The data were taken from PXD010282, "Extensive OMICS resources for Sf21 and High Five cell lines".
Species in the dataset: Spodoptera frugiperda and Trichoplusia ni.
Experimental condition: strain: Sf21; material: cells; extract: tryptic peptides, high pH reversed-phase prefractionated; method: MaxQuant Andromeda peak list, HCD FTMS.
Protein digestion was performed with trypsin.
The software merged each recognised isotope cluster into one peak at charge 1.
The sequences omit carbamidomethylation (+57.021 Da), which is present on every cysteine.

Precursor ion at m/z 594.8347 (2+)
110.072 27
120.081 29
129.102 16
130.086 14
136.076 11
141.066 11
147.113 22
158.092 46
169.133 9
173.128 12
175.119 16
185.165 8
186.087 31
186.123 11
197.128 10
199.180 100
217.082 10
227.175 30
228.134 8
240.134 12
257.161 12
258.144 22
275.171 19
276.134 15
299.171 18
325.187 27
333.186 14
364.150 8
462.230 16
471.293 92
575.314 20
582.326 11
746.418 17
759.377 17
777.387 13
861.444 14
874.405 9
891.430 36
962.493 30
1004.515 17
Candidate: LLTDFQPVQK
Confidence in the match: secure
PTMs: none
Error: -0.1 ppm
Bonds covered: 6 of 9
Neutral mass: 1187.655 Da
Peak labels:
  147.11 y1
  275.17 y2
  471.29 y4
  746.42 y6
  861.44 y7
  962.49 y8
  227.18 b2
  129.10 y1-H2O
  130.09 y1-NH3
  257.16 y2-H2O
  258.14 y2-NH3
  582.33 y5-NH3
  199.18 a2
  169.13 int. PV-CO
  197.13 int. PV
  217.08 int. TD
  228.13 int. VQ
  276.13 int. FQ
  325.19 int. QPV
  364.15 int. TDF
  120.08 immonium F